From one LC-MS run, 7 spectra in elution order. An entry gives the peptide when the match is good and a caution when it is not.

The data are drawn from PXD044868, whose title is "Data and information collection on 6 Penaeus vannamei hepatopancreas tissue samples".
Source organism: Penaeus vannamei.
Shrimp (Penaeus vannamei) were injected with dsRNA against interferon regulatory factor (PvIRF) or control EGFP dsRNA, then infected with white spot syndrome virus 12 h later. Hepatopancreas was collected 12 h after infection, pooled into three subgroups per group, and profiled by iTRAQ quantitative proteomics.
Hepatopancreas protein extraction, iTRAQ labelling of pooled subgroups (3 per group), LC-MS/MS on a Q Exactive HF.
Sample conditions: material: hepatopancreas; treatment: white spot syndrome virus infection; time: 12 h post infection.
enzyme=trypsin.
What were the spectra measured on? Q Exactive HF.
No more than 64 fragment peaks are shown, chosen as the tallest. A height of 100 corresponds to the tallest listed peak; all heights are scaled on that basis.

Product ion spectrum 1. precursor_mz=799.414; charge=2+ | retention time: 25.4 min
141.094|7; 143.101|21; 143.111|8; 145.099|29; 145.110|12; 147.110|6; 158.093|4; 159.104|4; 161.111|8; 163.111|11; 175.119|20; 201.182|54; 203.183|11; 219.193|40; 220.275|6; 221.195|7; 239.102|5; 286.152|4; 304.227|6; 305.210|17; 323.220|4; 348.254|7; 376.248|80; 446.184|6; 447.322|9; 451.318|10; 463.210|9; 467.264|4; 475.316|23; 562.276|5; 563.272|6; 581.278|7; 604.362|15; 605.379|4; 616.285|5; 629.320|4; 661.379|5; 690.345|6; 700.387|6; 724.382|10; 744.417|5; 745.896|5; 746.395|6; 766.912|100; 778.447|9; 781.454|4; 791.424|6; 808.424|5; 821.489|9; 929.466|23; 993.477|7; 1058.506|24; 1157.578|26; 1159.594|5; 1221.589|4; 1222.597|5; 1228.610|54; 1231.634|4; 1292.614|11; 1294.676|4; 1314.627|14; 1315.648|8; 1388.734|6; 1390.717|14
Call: (itraq8)-AVEGM(ox)VQVC(cam)QR with an M+1 precursor
Assignment confidence: very strong
Lower-ranked matches: none found
Modifications: an iTRAQ 8-plex tag on the N-terminus, oxidation on M5 and carbamidomethylation on C9
Precursor neutral mass: 1596.813 Da (M+1 peak)
Order not fixed by the main ion series: C9-Q10
Interpreted peaks: 766.912 [precursor-CH4SO 2+] | 376.248 [b_1] | 1157.578 [y_10-CH4SO] | 1058.506 [y_9-CH4SO] | 929.466 [y_8-CH4SO] | 475.316 [b_2] | 175.119 [y_1] | 604.362 [b_3] | 463.210 [y_3] | 447.322 [a_2] | 348.254 [a_1] | 993.477 [y_8] | 446.184 [y_3-NH3] | 690.345 [y_5] | 562.276 [y_4] | 661.379 [b_4] | 744.417 [b_5-CH4SO] | 808.424 [b_5] | 1222.597 [y_10 isotope] | 286.152 [y_2-NH3] | 1221.589 [y_10] | 158.093 [y_1-NH3]

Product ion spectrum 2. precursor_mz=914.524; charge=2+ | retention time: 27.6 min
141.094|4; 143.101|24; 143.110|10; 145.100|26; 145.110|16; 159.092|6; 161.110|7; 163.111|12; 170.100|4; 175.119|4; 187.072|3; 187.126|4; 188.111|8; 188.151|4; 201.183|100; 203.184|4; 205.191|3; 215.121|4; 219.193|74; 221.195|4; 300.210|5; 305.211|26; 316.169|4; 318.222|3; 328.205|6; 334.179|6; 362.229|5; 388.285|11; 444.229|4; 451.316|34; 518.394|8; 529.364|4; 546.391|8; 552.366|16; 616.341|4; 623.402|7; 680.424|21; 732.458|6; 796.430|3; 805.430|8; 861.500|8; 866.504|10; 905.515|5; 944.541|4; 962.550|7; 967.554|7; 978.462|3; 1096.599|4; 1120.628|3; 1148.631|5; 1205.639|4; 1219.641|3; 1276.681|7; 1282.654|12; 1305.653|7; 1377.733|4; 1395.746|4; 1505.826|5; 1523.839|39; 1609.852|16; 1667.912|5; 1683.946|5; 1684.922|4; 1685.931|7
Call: (itraq8)-KIGEETWGATK(itraq8)
Assignment confidence: moderate
Lower-ranked matches: K(itraq8)IGEETWGATK(itraq8), very weak
Precursor neutral mass: 1827.033 Da
Interpreted peaks, assuming the first: 451.316 [y_1] | 305.211 [cleaved tag] | 680.424 [y_4] | 552.366 [y_2] | 1282.654 [y_9] | 866.504 [y_5] | 861.500 [b_5] | 518.394 [a_2] | 546.391 [b_2] | 623.402 [y_3] | 962.550 [b_6] | 967.554 [y_6] | 1276.681 [b_9] | 732.458 [b_4] | 159.092 [immonium W] | 905.515 [precursor-H2O 2+] | 1148.631 [b_7] | 944.541 [b_6-H2O] | 1395.746 [y_10] | 1377.733 [b_10] | 1096.599 [y_7] | 1205.639 [b_8] | 529.364 [b_2-NH3] | 1120.628 [a_7]

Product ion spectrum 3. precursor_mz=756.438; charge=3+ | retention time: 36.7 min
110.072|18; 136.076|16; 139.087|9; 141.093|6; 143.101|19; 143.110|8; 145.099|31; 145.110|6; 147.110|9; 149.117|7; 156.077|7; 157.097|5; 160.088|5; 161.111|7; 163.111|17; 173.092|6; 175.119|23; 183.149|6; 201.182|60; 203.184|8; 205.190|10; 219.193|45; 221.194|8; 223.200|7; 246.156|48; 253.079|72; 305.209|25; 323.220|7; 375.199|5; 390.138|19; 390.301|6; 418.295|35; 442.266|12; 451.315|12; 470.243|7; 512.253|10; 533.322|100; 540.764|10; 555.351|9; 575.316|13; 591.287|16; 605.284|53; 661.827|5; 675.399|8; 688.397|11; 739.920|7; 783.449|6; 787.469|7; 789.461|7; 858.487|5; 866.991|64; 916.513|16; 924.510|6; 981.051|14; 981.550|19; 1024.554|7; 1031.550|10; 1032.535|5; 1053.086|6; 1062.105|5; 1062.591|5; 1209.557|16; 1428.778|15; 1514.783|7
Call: (itraq8)-IDPATK(itraq8)DEVITVEAR with an M+2 precursor
Assignment confidence: very strong
Lower-ranked matches: none found
Modifications: an iTRAQ 8-plex tag on the N-terminus and an iTRAQ 8-plex tag on K6
Precursor neutral mass: 2266.292 Da (M+2 peak)
Order not fixed by the main ion series: P3-K6, T11-V12
Interpreted peaks: 533.322 [b_2] | 866.991 [y_13 2+] | 246.156 [y_2] | 418.295 [b_1] | 175.119 [y_1] | 916.513 [y_8] | 575.316 [y_5] | 688.397 [y_6] | 1031.550 [y_9] | 675.399 [b_7 2+] | 739.920 [b_8 2+] | 787.469 [y_7] | 789.461 [b_9 2+] | 390.301 [a_1] | 924.510 [y_14 2+] | 858.487 [y_13-NH3 2+] | 375.199 [y_3]

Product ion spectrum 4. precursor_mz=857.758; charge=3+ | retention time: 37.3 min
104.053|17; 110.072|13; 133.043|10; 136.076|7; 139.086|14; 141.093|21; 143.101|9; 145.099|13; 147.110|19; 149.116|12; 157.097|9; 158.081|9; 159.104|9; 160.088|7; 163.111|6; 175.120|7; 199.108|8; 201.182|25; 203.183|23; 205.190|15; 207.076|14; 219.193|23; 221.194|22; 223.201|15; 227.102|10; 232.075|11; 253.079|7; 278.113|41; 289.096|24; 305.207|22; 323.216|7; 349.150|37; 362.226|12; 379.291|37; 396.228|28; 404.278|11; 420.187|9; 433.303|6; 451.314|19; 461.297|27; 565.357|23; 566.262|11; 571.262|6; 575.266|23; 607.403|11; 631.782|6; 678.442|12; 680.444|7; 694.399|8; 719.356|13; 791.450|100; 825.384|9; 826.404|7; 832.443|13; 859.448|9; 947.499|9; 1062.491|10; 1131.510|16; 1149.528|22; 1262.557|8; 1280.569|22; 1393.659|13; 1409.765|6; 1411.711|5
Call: (itraq8)-GQNDIDDSMIC(cam)AGVPEGGK(itraq8)
Assignment confidence: very strong
Lower-ranked matches: none found
Modifications: an iTRAQ 8-plex tag on the N-terminus, carbamidomethylation on C11 and an iTRAQ 8-plex tag on K19
Precursor neutral mass: 2570.252 Da
Peptide ends: one end was not made by the enzyme
Order not fixed by the main ion series: Q2-D4, C11-V14
Interpreted peaks: 791.450 [y_5] | 396.228 [y_5 2+] | 289.096 [C(cam)AG internal] | 565.357 [y_3] | 1280.569 [b_9] | 1149.528 [b_8] | 451.314 [y_1] | 104.053 [immonium M] | 1131.510 [b_8-H2O] | 1393.659 [b_10] | 719.356 [b_4] | 832.443 [b_5] | 362.226 [b_1] | 133.043 [immonium C(cam)] | 1062.491 [b_7] | 694.399 [y_4] | 1262.557 [b_9-H2O] | 433.303 [y_1-H2O]

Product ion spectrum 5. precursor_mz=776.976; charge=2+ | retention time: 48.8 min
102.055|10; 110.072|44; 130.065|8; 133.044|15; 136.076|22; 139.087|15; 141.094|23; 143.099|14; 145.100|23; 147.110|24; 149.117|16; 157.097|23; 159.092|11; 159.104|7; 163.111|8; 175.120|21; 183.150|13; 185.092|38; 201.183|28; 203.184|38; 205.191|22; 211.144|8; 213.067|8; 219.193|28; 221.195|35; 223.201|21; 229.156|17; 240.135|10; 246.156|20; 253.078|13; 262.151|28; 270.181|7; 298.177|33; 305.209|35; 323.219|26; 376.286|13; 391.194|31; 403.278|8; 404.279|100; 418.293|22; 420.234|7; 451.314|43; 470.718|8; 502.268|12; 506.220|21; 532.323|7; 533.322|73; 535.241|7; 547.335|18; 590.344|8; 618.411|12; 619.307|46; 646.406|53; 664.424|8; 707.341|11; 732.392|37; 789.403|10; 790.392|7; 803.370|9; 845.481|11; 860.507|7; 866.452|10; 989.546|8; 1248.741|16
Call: (itraq8)-LEVVDELK(itraq8)
Assignment confidence: moderate
Lower-ranked matches: none found
Precursor neutral mass: 1551.937 Da
Interpreted peaks: 646.406 [b_3] | 451.314 [y_1] | 305.209 [cleaved tag] | 418.293 [b_1] | 547.335 [b_2] | 618.411 [a_3] | 102.055 [immonium E] | 989.546 [b_6] | 860.507 [b_5]

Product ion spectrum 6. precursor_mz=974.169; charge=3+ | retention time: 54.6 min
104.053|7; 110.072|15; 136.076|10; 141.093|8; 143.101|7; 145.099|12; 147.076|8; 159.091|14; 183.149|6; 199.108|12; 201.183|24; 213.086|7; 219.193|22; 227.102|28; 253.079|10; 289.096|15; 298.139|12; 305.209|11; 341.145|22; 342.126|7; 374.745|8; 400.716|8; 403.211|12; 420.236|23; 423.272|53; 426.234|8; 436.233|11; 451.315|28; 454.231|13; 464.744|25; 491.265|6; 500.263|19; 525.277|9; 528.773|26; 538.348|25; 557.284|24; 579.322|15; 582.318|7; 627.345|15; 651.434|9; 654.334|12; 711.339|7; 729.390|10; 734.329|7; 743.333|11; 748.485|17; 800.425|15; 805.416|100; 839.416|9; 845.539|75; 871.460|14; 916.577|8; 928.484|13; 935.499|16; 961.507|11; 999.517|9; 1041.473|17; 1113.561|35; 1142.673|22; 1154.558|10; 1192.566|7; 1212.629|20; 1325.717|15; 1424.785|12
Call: (itraq8)-GYGFAAGGGGVLVAENIAGGEDDSK(itraq8) with an M+1 precursor
Assignment confidence: moderate
Lower-ranked matches: (itraq8)-GYGFAAGGGGVLVAEN(deam)IAGGEDDSK(itraq8), very weak
Precursor neutral mass: 2919.485 Da (M+1 peak)
Interpreted peaks, assuming the first: 451.315 [y_1] | 538.348 [y_2] | 800.425 [b_5] | 871.460 [b_6] | 928.484 [b_7] | 136.076 [immonium Y] | 729.390 [b_4] | 582.318 [b_3] | 711.339 [y_11-NH3 2+]

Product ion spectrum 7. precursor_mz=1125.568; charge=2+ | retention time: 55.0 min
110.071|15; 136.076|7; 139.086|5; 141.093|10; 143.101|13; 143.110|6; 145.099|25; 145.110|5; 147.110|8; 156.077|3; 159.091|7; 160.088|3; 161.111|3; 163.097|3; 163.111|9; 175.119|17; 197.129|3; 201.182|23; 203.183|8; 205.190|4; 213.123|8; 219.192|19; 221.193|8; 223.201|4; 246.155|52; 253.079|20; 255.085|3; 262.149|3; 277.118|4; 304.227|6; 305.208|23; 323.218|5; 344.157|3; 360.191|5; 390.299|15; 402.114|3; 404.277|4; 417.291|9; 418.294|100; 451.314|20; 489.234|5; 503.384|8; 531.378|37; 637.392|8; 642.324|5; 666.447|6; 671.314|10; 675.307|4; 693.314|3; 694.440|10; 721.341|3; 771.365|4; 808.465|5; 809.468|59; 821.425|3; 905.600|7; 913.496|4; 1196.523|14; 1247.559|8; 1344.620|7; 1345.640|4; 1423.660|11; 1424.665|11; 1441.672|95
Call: (itraq8)-LIYDPPGSGFVEYFDAR
Assignment confidence: very strong
Lower-ranked matches: none found
Modifications: an iTRAQ 8-plex tag on the N-terminus
Precursor neutral mass: 2249.121 Da
Peptide ends: one end was not made by the enzyme
Order not fixed by the main ion series: G7-E12, Y13-D15
Interpreted peaks: 418.294 [b_1] | 1441.672 [y_13] | 809.468 [b_4] | 246.155 [y_2] | 531.378 [b_2] | 175.119 [y_1] | 390.299 [a_1] | 1424.665 [y_13-H2O isotope] | 1423.660 [y_13-H2O] | 694.440 [b_3] | 671.314 [y_5] | 1247.559 [y_11] | 503.384 [a_2] | 1344.620 [y_12] | 136.076 [immonium Y] | 666.447 [a_3] | 489.234 [IYDP internal] | 721.341 [y_13 2+] | 344.157 [y_3-NH3]